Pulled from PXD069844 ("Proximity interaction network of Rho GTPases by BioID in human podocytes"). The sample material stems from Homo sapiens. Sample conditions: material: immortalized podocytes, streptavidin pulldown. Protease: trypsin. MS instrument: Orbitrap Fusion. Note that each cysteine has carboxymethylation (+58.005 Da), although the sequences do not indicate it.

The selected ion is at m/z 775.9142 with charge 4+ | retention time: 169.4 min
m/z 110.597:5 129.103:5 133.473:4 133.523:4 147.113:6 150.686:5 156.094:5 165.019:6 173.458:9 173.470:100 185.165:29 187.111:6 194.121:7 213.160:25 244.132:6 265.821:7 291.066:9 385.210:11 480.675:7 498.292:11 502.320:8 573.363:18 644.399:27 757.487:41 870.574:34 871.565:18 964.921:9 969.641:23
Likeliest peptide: VLCELADLQDKEVGDGTTSVVIIAAELLK (confidence 0.90)
Monoisotopic mass: 3099.6261 Da | Error: +0.5 ppm | Matched intensity: 54% | Source protein: T-complex protein 1 subunit alpha (TCP1, P17987) | Organism: Homo sapiens | Neutral mass: 3099.628 Da | Residues whose order the peaks leave open: V1-L2, C3-V20, E26-L28
Peak labels:
| m/z | ion |
|---|---|
| 147.113 | y(1) |
| 502.320 | y(4) |
| 573.363 | y(5) |
| 644.399 | y(6) |
| 757.487 | y(7) |
| 870.574 | y(8) |
| 969.641 | y(9) |
| 213.160 | b(2) |
| 129.103 | y(1)-H2O |
| 185.165 | a(2) |
| 244.132 | internal DK |
| 291.066 | internal CE |
| 385.210 | internal IAAE |